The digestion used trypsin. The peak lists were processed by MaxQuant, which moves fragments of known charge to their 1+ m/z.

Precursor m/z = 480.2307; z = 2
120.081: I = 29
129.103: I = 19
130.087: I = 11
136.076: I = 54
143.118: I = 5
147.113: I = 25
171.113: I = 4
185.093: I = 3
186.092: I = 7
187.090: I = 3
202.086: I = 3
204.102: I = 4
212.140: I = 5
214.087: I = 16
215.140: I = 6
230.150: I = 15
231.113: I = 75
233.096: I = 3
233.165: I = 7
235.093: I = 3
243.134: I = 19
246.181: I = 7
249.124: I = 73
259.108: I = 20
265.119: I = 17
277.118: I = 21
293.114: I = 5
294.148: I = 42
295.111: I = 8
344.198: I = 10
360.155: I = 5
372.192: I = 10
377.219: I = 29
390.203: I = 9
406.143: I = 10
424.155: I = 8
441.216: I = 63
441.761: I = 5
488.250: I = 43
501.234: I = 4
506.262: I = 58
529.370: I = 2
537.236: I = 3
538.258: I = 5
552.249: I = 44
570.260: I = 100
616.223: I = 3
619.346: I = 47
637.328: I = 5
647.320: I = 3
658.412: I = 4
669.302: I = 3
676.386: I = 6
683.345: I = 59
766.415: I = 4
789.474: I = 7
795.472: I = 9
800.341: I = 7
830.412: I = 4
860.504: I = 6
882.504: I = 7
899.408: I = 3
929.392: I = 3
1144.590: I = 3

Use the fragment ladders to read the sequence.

Charge 2+ and m/z 480.2307 put the neutral mass of the precursor at 958.447 Da.

From a start of water plus a proton (19.018), the y ions read from the C-terminal end:
y1 147.113: +128.095 = K
y2 294.148: +147.035 = M(+15.99)
y3 441.216: +147.068 = F
y4 570.260: +129.044 = E
y5 683.345: +113.085 = L/I
y6 830.412: +147.067 = F
MH+ minus the last y ion: 129.04 = E

b series (read from the N-terminus; start 1.007, a proton):
b2 277.118: +276.111 = possibly E + F
b3 390.203: +113.085 = L/I

The matching peptide is EFIEFM[+15.9949]K; 958.447 Da is its calculated mass. These steps cannot tell L from I.

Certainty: 0.99
Fragment assignments:
y1 147.113
y2 294.148
y3 441.216
y4 570.260
y5 683.345
y6 830.412
b2 277.118
b3 390.203
y1-H2O 129.103
y1-NH3 130.087
y2-CH4SO 230.150
y3-CH4SO 377.219
y4-CH4SO 506.262
y4-H2O 552.249
y5-CH4SO 619.346
y6-CH4SO 766.415
b2-H2O 259.108
b3-H2O 372.192
b4-H2O 501.234
a2 249.124
internal IE-CO 215.140
internal IE 243.134
internal FM[+15.9949] 295.111
internal EFM[+15.9949]-H2O 406.143
internal EFM[+15.9949] 424.155
internal IEFM[+15.9949] 537.236
immonium F 120.081